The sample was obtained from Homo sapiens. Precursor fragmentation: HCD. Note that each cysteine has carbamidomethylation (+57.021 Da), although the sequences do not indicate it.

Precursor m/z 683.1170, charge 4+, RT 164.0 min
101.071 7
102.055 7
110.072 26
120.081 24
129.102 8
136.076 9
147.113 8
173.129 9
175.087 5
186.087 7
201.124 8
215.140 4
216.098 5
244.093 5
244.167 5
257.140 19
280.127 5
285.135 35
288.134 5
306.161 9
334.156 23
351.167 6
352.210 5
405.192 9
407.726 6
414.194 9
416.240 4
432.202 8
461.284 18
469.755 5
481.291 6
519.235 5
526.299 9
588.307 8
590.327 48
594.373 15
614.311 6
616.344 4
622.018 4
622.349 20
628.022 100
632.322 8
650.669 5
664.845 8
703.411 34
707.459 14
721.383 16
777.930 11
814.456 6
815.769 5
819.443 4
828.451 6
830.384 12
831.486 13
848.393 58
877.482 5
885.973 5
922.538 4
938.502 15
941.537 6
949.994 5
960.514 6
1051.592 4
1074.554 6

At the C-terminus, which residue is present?
The residue is lysine (K).

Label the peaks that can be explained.
- y1 +K, 147.113
- y4 +SAR, 461.284
- y5 +E, 590.327
- y6 +L, 703.411
- y6^2, 352.210
- y7^2 +Q, 416.240
- y8 +E, 960.514
- y9 +N, 1074.554
- y10^2 +T, 588.307
- y16^2, 941.537
- y16^3, 628.022
- y21^3, 815.769
- b2 +HF, 285.135
- b3 +F, 432.202
- b5 +TV, 632.322
- b7 +TD, 848.393
- b11^2, 664.845
- b12^2 +L, 721.383
- b13^2 +L, 777.930
- b14^2 +T, 828.451
- b16^2 +NE, 949.994
- y1-18, 129.102
- y7-17^2, 407.726
- b3-18, 414.194
- b5-18, 614.311
- b7-18, 830.384
- b14-18^2, 819.443
- a2, 257.140
- internal TV-28, 173.129
- internal TV, 201.124
- internal LT, 215.140
- internal TN, 216.098
- internal NE, 244.093
- internal PRNI, 481.291
- internal PRNIL, 594.373
- internal PRNILL, 707.459
- imm Q, 101.071
- imm E, 102.055
- imm H, 110.072
- imm F, 120.081

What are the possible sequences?
HFFTVTDPRNILLTNEQLESARK
Confidence in the match: 0.99

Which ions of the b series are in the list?
b2, b3, b5, b7, b11, b12, b13, b14 and b16.

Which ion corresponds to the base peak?
m/z 628.022 is y16^3: the last 16 residues (PRNILLTNEQLESARK), charge 3+.